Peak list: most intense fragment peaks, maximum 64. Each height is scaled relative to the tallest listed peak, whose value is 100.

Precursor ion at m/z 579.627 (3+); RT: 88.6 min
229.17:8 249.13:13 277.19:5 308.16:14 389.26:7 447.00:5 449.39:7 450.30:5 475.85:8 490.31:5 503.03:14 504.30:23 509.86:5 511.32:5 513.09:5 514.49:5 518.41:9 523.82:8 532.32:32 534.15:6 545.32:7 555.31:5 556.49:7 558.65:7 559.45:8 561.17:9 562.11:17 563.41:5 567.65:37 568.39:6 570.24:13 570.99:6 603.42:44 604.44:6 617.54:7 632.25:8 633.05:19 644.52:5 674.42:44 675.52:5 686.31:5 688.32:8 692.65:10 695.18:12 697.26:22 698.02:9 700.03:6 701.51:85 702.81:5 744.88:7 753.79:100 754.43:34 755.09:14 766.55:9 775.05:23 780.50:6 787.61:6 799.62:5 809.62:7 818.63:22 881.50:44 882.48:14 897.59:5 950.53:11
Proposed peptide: (cam)-MFNEKDQLAVDTLR (confidence 80%) / M(cam)FNEKDQLAVDTLR (confidence 10%) / anything else (confidence 10%)
Protein: Transketolase (tkt, P66962) | Location: 1-14 | Taxon: Staphylococcus aureus | Precursor neutral mass: 1735.859 Da
Interpreted peaks (top candidate): 308.16 -> a2; 389.26 -> y3; 475.85 -> b7^2+; 504.30 -> y4; 532.32 -> b8^2+; 561.17 -> b4-H2O; 567.65 -> b9^2+; 603.42 -> y5; 604.44 -> y5 isotope; 617.54 -> b10^2+; 644.52 -> y11^2+; 674.42 -> y6; 675.52 -> y6 isotope; 692.65 -> y12-H2O^2+; 701.51 -> y12^2+; 775.05 -> y13^2+; 787.61 -> y7; 950.53 -> b7

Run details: Source species: Staphylococcus aureus subsp. aureus str. Newman. The study examines how a T-box riboswitch and RNase III/RNase J-mediated RNA decay control the methionine biosynthesis operon metICFE-mdh in Staphylococcus aureus. For proteomics, bacteria grown in chemically defined medium without methionine were given methionine and sampled over time, both for label-free protein quantification and for protein half-life determination by a SILAC-style heavy/light arginine and lysine medium switch. The digestion used trypsin. Fragmentation type: CID. Fragment masses are of low resolution, good to about 0.5 m/z.